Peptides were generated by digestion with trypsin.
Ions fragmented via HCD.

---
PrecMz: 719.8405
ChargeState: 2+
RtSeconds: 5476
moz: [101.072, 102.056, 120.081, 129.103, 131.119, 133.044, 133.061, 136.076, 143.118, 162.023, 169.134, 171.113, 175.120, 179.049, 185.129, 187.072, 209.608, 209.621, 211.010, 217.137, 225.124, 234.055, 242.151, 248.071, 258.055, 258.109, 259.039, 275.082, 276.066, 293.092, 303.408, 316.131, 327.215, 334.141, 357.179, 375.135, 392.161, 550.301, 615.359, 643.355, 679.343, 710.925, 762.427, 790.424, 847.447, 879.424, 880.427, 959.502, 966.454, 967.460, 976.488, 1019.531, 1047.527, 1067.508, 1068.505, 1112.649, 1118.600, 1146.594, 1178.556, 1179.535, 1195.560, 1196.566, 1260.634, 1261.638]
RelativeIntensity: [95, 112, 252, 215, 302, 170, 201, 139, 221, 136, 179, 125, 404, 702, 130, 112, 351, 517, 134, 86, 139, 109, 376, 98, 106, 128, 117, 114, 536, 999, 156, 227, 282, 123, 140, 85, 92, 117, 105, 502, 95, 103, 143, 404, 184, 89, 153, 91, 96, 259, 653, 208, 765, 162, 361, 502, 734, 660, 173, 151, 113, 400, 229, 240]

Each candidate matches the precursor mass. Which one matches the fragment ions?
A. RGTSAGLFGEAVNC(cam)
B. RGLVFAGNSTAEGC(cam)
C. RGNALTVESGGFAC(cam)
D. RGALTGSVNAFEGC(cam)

A - RGTSAGLFGEAVNC(cam).

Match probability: 0.99
Explained peaks: 102.056 (Imm-E), 120.081 (Imm-F), 133.044 (Imm-C(cam)), 179.049 (y1), 242.151 (int. AGL), 258.109 (int. GEA), 275.082 (y2-H2O), 276.066 (y2-NH3), 293.092 (y2), 316.131 (int. FGE-H2O), 334.141 (int. FGE), 357.179 (int. GEAV), 375.135 (y3-NH3), 392.161 (y3), 615.359 (a7), 643.355 (b7), 762.427 (a8), 790.424 (b8), 847.447 (b9), 976.488 (b10), 1019.531 (a11), 1047.527 (b11), 1118.600 (a12), 1146.594 (b12), 1260.634 (b13), 1261.638 (b13 13C)